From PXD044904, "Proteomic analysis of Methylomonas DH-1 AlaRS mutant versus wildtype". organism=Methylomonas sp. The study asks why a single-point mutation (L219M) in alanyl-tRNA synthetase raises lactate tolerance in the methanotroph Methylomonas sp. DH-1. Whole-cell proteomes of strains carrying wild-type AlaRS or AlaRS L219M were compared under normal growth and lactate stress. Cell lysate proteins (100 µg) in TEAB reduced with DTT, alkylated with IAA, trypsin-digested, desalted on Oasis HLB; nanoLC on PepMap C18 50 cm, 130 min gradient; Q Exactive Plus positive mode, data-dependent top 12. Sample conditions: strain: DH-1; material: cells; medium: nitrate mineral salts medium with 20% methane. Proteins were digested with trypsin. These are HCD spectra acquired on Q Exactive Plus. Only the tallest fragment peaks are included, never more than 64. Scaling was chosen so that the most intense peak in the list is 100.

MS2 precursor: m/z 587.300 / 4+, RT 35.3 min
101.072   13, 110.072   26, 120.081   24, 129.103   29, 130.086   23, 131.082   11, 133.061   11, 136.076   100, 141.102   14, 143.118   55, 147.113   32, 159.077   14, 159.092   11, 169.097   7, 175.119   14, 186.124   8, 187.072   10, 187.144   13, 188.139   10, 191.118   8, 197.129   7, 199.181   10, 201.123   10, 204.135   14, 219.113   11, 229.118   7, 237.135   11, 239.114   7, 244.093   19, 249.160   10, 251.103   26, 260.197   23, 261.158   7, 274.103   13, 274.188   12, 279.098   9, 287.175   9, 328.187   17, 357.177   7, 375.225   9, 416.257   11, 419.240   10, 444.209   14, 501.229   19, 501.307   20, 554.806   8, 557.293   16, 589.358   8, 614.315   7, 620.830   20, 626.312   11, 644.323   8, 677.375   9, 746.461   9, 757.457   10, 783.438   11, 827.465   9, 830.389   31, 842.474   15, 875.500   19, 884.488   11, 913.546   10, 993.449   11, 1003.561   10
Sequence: KGEEISADYLDQLTH(+57.02)SELLK
Confidence: likely, 75%
Could also be: nothing close
Labelled peaks: [(136.08, "imm. Y"), (147.11, "y1"), (830.39, "b8"), (129.10, "y1-H2O"), (251.10, "int(DY-CO)"), (110.07, "imm. H"), (260.20, "y2"), (130.09, "y1-NH3"), (620.83, "y10²⁺"), (244.09, "int(DQ)"), (557.29, "b5"), (444.21, "b4"), (159.08, "int(SA)"), (187.14, "y3²⁺"), (101.07, "imm. Q"), (274.10, "int(SAD)"), (884.49, "y7"), (783.44, "y6"), (626.31, "b6-H2O"), (993.45, "b9"), (131.08, "int(SA-CO)"), (201.12, "int(IS)"), (187.07, "int(GE)"), (677.38, "y11²⁺"), (279.10, "int(DY)"), (287.18, "a3"), (554.81, "y9-NH3²⁺"), (644.32, "b6"), (589.36, "y5"), (186.12, "b2"), (357.18, "int(LDQ)"), (169.10, "b2-NH3"), (229.12, "int(LD)")]